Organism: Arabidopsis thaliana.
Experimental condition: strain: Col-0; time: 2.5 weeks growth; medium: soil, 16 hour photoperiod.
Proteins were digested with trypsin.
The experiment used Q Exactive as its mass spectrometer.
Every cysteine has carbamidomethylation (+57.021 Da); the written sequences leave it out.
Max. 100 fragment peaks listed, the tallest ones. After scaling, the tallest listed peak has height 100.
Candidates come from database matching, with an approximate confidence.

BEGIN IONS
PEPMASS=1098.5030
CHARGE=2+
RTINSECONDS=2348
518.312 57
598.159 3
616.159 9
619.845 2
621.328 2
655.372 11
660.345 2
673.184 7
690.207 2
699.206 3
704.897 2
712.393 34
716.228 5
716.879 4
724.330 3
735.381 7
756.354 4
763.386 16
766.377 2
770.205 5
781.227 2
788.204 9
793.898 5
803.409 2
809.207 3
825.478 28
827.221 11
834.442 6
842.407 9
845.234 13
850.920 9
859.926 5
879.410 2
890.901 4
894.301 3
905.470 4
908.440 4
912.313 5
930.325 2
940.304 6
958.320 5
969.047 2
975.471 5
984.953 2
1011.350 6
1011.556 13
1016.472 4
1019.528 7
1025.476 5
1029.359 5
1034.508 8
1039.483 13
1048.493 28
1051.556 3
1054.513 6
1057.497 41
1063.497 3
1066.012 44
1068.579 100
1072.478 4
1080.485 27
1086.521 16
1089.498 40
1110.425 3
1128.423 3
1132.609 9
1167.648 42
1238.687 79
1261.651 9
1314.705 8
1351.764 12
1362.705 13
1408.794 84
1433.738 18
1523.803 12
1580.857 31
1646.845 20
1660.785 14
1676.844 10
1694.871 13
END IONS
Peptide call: AGSM[+15.9949]DNGDGIAVGWLGHPVFR with an aluminium ion in place of three protons (+23.958 Da); the site is not settled
Posterior probability: 90%
Protein's organism: Arabidopsis thaliana
Peak annotations: 518.312: y4, 598.159: b6-H2O, 616.159: b6, 619.845: y11++, 655.372: y5, 673.184: b7, 704.897: y13++, 712.393: y6, 770.205: b8-H2O, 788.204: b8, 825.478: y7, 827.221: b9-H2O, 845.234: b9, 908.440: y17-H2O++, 930.325: a10, 940.304: b10-H2O, 958.320: b10, 1011.350: b11-H2O, 1011.556: y8, 1025.476: y19-H2O++, 1029.359: b11, 1051.556: y9-NH3, 1068.579: y9, 1089.498: prec-H2O++, 1110.425: b12-H2O, 1128.423: b12, 1167.648: y10, 1238.687: y11, 1351.764: y12, 1408.794: y13, 1523.803: y14, 1580.857: y15, 1694.871: y16